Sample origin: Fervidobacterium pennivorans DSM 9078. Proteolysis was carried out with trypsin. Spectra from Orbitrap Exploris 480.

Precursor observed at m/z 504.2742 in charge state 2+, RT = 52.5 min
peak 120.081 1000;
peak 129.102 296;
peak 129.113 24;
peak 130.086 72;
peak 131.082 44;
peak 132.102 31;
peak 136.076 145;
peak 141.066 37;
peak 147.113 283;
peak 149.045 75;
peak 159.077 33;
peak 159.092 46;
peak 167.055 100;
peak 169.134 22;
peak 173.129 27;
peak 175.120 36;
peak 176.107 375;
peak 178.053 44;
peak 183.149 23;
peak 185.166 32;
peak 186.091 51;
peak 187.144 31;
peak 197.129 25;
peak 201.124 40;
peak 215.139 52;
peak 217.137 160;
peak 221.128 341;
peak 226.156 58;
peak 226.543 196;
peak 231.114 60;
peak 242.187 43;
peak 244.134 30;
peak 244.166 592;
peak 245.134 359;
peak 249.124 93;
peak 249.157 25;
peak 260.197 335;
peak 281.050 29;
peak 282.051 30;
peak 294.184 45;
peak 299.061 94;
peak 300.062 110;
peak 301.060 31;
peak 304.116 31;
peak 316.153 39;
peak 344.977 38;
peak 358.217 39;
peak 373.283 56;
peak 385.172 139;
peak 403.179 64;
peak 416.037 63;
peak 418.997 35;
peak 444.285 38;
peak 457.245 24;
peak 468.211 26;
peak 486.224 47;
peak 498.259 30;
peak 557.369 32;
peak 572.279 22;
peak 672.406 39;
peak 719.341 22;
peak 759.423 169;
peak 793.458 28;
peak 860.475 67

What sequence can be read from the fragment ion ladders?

For the precursor at m/z 504.2742 in charge state 2+, the neutral mass is 1006.534 Da.

Starting from water plus a proton (19.018), the y series reads from the C-terminus:
y1 147.113: +128.095 = K
y2 244.166: +97.053 = P
y4 444.285: +200.119 = maybe L/I + S, or T + V; order not shown
y5 557.369: +113.084 = L/I
y6 672.406: +115.037 = D
y7 759.423: +87.017 = S
y8 860.475: +101.052 = T
What is left from the last y ion to MH+: 147.07 = F

Result: FTSDL<200.119>PK, incomplete where a mass is shown. L stands for leucine or isoleucine, which have the same mass.

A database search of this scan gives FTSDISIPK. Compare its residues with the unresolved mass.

200.119 = SI (calculated 200.116)
Total: 1006.534 Da calculated, 1006.534 Da from the precursor.

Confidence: high, 99%
Explained peaks: 147.113 y1 +K | 244.166 y2 +P | 444.285 y4 +SI | 557.369 y5 +I | 672.406 y6 +D | 759.423 y7 +S | 860.475 y8 +T | 249.124 b2 +FT | 129.102 y1-H2O | 130.086 y1-NH3 | 226.156 y2-H2O | 231.114 b2-H2O | 221.128 a2 | 173.129 internal-IS-CO | 201.124 internal-IS | 304.116 internal-TSD | 316.153 internal-SDI | 120.081 immonium F